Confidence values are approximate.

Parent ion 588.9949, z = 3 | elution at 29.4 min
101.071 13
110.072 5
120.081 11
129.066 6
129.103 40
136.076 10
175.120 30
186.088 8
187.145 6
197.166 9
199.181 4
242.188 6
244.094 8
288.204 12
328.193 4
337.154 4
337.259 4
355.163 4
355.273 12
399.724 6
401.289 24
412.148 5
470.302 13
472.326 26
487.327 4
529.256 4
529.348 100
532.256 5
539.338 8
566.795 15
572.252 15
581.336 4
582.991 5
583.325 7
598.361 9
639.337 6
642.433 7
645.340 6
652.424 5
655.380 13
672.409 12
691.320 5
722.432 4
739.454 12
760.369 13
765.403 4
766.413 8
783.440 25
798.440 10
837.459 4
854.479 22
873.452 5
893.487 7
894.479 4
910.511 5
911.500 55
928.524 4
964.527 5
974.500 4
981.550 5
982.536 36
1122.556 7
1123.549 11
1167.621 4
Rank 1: KLLDQGQAGDN[Ammonia-loss]IGALLR, probability 75%
Assigned peaks:
imm Q: 101.071
internal AG: 129.066
y1+: 175.120
internal QG: 186.088
b2+: 242.188
internal DQ: 244.094
y2+: 288.204
b6++: 328.193
b3-H2O+: 337.259
b3+: 355.273
y3+: 401.289
b4+: 470.302
y4+: 472.326
y5+: 529.348
b5-NH3+: 581.336
precursor-H2O+++: 582.991
precursor-NH3+++: 583.325
b5+: 598.361
y13-H2O++: 639.337
y6+: 642.433
b6+: 655.380
y7-NH3+: 722.432
y7+: 739.454
b7-NH3+: 766.413
b7+: 783.440
b8-NH3+: 837.459
b8+: 854.479
b9-H2O+: 893.487
b9-NH3+: 894.479
b9+: 911.500
y10-H2O+: 964.527
y10+: 982.536
b11+: 1123.549
y12+: 1167.621

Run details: Species in the dataset: Nitratidesulfovibrio vulgaris str. Hildenborough and Methanococcus maripaludis S2. Conditions of this sample: material: whole cells; medium: CCMA medium, anaerobic, 37 °C; time: stationary phase. Proteins were digested with trypsin. Spectra were acquired by HCD fragmentation; the instrument was Orbitrap Exploris 480.